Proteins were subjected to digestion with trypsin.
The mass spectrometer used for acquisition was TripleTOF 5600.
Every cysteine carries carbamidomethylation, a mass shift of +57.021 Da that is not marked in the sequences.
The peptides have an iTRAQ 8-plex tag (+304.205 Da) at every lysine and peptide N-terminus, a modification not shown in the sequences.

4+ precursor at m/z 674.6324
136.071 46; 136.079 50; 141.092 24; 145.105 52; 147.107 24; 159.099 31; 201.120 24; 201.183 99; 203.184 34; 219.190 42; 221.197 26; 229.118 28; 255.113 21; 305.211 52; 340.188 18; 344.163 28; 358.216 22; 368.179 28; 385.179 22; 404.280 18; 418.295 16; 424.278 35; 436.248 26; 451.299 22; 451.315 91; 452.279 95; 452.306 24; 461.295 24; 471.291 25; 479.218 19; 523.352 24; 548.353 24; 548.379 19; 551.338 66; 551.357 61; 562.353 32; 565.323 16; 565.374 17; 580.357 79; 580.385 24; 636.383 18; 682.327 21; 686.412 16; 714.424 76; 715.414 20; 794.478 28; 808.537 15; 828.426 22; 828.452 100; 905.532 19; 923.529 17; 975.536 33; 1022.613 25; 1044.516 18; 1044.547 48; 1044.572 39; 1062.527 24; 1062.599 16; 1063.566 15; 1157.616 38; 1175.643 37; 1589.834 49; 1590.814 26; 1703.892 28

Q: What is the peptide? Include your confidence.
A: FVYNFSIIGGTGLVETLEK
Estimated confidence: secure, 99%

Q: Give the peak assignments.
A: y1+ = 451.315, y2+ = 580.357, y4+ = 794.478, y5+ = 923.529, y6+ = 1022.613, b1+ = 452.279, b2+ = 551.357, b3+ = 714.424, b4+ = 828.452, b5+ = 975.536, b7+ = 1175.643, y2-H2O+ = 562.353, y5-H2O+ = 905.532, b6-H2O+ = 1044.547, b7-H2O+ = 1157.616, a2+ = 523.352, a3+ = 686.412, whole tag = 305.211

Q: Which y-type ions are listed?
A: y1, y2, y4, y5 and y6.